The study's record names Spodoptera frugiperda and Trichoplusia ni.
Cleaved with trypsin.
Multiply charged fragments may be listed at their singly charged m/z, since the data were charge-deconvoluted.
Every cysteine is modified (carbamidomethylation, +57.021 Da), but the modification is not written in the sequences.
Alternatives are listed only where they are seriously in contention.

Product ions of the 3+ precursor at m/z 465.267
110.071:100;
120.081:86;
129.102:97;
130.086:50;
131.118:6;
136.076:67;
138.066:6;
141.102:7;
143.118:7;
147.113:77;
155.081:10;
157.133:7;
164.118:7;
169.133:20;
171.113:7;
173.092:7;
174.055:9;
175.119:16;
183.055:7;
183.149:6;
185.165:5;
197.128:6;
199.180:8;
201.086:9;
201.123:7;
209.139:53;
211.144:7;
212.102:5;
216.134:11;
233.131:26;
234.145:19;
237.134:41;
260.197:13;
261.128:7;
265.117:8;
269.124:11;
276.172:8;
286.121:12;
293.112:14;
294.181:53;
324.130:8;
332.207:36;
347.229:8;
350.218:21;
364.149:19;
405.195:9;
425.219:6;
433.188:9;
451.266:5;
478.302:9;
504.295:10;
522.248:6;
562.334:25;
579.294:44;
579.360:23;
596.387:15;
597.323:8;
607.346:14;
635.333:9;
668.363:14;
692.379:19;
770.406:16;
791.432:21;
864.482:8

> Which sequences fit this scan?
KKPNGVYEAIFK
Posterior probability: 99%

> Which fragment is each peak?
120.08: imm F
129.10: b2^2+
130.09: y1-NH3
136.08: imm Y
147.11: y1
269.12: PNG internal
276.17: y2-H2O
294.18: y2
364.15: YEA internal
451.27: b4-NH3
478.30: y4
607.35: y5
770.41: y6

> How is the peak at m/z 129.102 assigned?
Assignment for m/z 129.102: b2^2+, i.e. the first 2 residues (KK), charge 2+.